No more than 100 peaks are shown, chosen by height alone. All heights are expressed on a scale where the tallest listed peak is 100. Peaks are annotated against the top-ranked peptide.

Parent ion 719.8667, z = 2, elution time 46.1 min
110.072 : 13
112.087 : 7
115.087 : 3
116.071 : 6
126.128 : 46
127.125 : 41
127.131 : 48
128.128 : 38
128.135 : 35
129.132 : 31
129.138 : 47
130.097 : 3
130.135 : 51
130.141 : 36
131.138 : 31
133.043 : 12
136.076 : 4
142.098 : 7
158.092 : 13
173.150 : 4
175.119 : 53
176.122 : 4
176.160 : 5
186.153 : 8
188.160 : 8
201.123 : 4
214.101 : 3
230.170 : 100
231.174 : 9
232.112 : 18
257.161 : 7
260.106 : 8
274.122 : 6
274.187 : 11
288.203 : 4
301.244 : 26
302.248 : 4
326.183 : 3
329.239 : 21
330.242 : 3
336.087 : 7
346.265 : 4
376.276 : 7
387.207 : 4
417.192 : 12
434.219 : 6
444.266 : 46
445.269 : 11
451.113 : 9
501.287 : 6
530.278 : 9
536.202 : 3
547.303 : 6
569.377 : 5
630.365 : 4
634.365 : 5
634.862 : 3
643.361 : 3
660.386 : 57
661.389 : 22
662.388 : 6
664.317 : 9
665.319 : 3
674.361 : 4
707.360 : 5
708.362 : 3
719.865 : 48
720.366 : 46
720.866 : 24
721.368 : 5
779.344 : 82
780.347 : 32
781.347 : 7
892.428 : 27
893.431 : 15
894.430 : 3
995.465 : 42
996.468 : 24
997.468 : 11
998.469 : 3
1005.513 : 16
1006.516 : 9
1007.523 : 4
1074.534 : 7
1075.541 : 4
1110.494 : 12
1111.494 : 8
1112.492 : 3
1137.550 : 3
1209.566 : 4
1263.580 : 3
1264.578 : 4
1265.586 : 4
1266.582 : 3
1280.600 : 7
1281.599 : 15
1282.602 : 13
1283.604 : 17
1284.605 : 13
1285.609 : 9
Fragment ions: 175.119 y(1) +R, 274.187 y(2) +V, 434.219 y(3) +C(cam), 547.303 y(4) +L, 660.386 y(5) +I, 995.465 y(8) +GM(diox)D, 1110.494 y(9) +D, 329.239 b(1) +(tmt)-V, 444.266 b(2) +D, 501.287 b(3) +G, 664.317 b(4) +M(diox), 779.344 b(5) +D, 892.428 b(6) +I, 1005.513 b(7) +L, 158.092 y(1)-NH3, 257.161 y(2)-NH3, 417.192 y(3)-NH3, 530.278 y(4)-NH3, 643.361 y(5)-NH3, 301.244 a(1), 719.865 precursor++, 232.112 internal C(cam)V-CO, 260.106 internal C(cam)V, 274.122 internal LC(cam), 336.087 internal DGM(diox), 387.207 internal ILC(cam), 451.113 internal DGM(diox)D, 112.087 Imm-R-NH3, 133.043 Imm-C(cam), 230.170 intact tag, 126.128 tag reporter, 127.125 tag reporter, 127.131 tag reporter, 128.128 tag reporter, 128.135 tag reporter, 129.132 tag reporter, 129.138 tag reporter, 130.135 tag reporter, 130.141 tag reporter, 131.138 tag reporter, 176.122 y(1) M+1, 231.174 intact tag M+1, 302.248 a(1) M+1, 330.242 b(1) M+1, 445.269 b(2) M+1, 661.389 y(5) M+1, 662.388 y(5) M+2, 665.319 b(4) M+1, 720.366 precursor++ M+1, 720.866 precursor++ M+2, 721.368 precursor++ M+3, 780.347 b(5) M+1, 781.347 b(5) M+2, 893.431 b(6) M+1, 894.430 b(6) M+2, 996.468 y(8) M+1, 997.468 y(8) M+2, 998.469 y(8) M+3, 1006.516 b(7) M+1, 1007.523 b(7) M+2, 1111.494 y(9) M+1, 1112.492 y(9) M+2
Rank 1: (tmt)-VDGM(diox)DILC(cam)VR 0.90
PTMs: a TMT 6/10/11-plex tag on the N-terminus, dioxidation on M4 and carbamidomethylation on C8; Mass error: +2.1 ppm; Intensity explained: 86%; Cleavages seen: 9 of 9; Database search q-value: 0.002; Source protein: Pyruvate dehydrogenase E1 component subunit alpha, somatic form, mitochondrial (Pdha1, P35486)

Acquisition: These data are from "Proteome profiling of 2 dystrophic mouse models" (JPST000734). The sample originates from Mus musculus. Sample details: strain: C57BL/6 background; material: tibialis anterior muscle; health: mixed: healthy and Duchenne muscular dystrophy models; time: 80 weeks of age; multiplexed genotypes: wild type, mdx, mdx52 (3 mice each); fraction: IEF fraction 22. The protease here was trypsin. Acquired on Q Exactive with HCD.